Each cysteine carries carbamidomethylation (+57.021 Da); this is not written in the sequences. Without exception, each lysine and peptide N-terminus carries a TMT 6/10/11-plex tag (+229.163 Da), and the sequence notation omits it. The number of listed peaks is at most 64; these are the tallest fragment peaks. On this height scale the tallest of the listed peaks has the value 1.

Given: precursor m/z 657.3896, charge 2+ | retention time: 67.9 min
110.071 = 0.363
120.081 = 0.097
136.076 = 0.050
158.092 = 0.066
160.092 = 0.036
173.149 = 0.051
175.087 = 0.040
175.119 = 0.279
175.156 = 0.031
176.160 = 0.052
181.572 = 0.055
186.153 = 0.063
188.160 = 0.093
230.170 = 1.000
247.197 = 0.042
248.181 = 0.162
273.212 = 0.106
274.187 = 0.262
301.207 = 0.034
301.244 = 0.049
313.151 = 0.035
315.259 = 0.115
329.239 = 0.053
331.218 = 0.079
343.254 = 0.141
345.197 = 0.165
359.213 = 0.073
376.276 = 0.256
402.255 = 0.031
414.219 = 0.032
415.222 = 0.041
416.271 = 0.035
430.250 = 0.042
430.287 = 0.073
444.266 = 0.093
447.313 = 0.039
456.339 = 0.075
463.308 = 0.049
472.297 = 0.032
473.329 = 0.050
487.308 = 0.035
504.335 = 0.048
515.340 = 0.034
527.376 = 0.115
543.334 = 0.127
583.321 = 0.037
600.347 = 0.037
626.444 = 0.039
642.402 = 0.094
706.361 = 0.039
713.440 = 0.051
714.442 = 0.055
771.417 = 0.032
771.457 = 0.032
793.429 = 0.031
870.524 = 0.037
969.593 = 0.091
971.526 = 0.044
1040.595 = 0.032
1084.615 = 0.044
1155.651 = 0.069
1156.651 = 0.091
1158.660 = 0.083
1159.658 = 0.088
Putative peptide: ILAVNGQDVR, near certain, 99%
Calculated mass: 1312.7666 Da
Precursor error: -1.5 ppm
Bonds covered: 6 of 9
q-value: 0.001
Protein match: Protein scribble homolog (Scrib, Q80U72)
Position in protein: 1044-1053
Taxon: Mus musculus
Ion assignments: 175.119 is y1+, 274.187 is y2+, 971.526 is y9+, 343.254 is b1+, 456.339 is b2+, 527.376 is b3+, 626.444 is b4+, 1040.595 is b8+, 158.092 is y1-NH3+, 315.259 is a1+, 230.170 is intact tag
Apparently also in the isolation window: DVVVAPSQLR, 2+, precursor 656.89. Ions: 444.266 is b2+, 543.334 is b3+, 600.347 is y5+, 642.402 is b4+, 713.440 is b5+

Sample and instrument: The biological source of the sample is Mus musculus. Digestion enzyme: trypsin. Data were collected with HCD fragmentation on Orbitrap Eclipse.